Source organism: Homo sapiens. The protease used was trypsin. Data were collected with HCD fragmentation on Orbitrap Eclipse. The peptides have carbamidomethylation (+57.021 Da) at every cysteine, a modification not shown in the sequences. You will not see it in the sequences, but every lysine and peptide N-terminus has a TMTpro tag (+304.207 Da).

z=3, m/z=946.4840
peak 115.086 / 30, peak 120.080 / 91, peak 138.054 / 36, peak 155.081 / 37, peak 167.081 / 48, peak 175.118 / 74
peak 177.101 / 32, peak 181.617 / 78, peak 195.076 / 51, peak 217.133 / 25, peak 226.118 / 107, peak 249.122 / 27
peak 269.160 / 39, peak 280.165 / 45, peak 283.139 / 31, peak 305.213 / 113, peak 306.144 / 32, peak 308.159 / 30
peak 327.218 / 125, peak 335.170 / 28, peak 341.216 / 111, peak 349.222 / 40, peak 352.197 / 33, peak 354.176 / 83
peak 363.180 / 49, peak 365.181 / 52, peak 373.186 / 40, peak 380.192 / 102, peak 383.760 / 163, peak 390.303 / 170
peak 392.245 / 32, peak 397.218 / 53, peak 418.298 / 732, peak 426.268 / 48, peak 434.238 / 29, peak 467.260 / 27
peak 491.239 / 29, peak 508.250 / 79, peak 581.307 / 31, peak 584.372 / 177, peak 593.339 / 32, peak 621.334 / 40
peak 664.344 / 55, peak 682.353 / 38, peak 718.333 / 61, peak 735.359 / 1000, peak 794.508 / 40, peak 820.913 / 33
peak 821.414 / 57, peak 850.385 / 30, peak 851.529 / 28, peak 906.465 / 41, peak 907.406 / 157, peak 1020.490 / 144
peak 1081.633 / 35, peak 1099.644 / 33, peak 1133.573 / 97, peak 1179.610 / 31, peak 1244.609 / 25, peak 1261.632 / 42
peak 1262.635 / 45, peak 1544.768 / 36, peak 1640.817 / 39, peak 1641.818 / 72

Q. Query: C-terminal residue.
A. R = arginine.

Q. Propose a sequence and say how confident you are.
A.
#1 IPS(ph)PIGFTPGPQQLLGDPFQGMR: 99%

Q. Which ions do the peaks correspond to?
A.
175.118 → y1
363.180 → y3
491.239 → y4
735.359 → y6
850.385 → y7
907.406 → y8
1020.490 → y9
1133.573 → y10
1261.632 → y11
1640.817 → y15
820.913 → y15^2
418.298 → b1
682.353 → b3
718.333 → y6-17
1244.609 → y11-17
584.372 → b3-98
664.344 → b3-18
794.508 → b5-98
851.529 → b6-98
1099.644 → b8-98
1179.610 → b8-18
390.303 → a1
155.081 → int. PG
226.118 → int. PQ
249.122 → int. FT
283.139 → int. GPQ
306.144 → int. GFT
354.176 → int. PQQ
373.186 → int. PFQ
380.192 → int. PGPQ
467.260 → int. PQQL
508.250 → int. PGPQQ
621.334 → int. PGPQQL
120.080 → Imm-F
305.213 → intact tag
821.414 → y15^2 13C
1262.635 → y11 13C
1641.818 → y15 13C

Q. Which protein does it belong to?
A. Eukaryotic translation initiation factor 4E transporter (EIF4ENIF1, Q9NRA8), residues 585 to 607.

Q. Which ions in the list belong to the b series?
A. b1 and b3.

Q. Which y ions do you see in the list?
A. y1, y3, y4, y6, y7, y8, y9, y10, y11 and y15.